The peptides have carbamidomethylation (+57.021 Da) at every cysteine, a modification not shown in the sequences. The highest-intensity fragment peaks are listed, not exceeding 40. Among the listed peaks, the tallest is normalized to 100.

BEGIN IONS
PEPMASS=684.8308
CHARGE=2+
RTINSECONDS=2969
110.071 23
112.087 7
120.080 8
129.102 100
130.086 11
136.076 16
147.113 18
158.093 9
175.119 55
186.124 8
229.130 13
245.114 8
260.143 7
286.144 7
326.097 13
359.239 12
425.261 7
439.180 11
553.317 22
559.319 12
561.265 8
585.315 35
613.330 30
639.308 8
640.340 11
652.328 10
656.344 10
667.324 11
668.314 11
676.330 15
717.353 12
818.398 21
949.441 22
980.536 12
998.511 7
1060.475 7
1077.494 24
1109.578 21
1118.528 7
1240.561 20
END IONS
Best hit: KYQMTGVEEGAR (confidence 0.99)
Monoisotopic mass: 1367.6503 Da
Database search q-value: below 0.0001
Source protein: Disintegrin and metalloproteinase domain-containing protein 10 (Adam10, O35598)
Protein's organism: Mus musculus
Neutral mass: 1367.647 Da
Marked peaks: imm. R-NH3 (112.09), imm. Y (136.08), y1-NH3 (158.09), y1 (175.12), y2-NH3 (229.13), y5 (561.27), y7 (717.35), y8 (818.40), y9 (949.44), y10-NH3 (1060.48), y10 (1077.49), y11 (1240.56)

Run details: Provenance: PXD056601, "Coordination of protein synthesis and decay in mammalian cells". Biological source: Mus musculus. The enzyme used for digestion was trypsin. Fragment spectra were generated by HCD and measured on Orbitrap Exploris 480.